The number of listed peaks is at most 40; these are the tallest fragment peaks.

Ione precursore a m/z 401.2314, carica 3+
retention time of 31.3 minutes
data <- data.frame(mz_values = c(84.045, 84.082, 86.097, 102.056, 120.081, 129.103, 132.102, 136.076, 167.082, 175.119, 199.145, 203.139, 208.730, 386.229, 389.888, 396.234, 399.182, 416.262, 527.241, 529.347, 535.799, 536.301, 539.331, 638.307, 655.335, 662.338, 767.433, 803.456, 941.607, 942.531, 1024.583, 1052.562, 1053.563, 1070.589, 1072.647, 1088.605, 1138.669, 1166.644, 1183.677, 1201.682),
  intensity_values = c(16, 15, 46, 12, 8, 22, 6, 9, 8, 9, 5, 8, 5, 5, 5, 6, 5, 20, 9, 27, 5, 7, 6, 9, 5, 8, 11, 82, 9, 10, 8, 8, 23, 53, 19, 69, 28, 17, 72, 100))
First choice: EMRQKIRQL
Posterior probability: 0.99
Mods: none | Monoisotopic mass: 1200.6761 Da | Share of listed intensity explained: 48% | Bonds covered: 6 of 8 | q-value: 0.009 | Organism: Homo sapiens | Stretches of unproven order: R3-K5
Annotation:
84.045: immonium E-H2O
84.082: immonium K-NH3
86.097: immonium L/I
102.056: a1
132.102: y1
399.182: b3-H2O
416.262: y3
527.241: b4-H2O
529.347: y4
535.799: b8++
655.335: b5-H2O
941.607: y7
942.531: b7
1053.563: b8-NH3
1070.589: b8
1072.647: y8
1201.682: prec

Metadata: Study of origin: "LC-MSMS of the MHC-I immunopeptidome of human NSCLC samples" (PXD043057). Sample source (organism): Homo sapiens. Which protease was used? None; the peptides were measured undigested. Instrument for these spectra: orbitrap.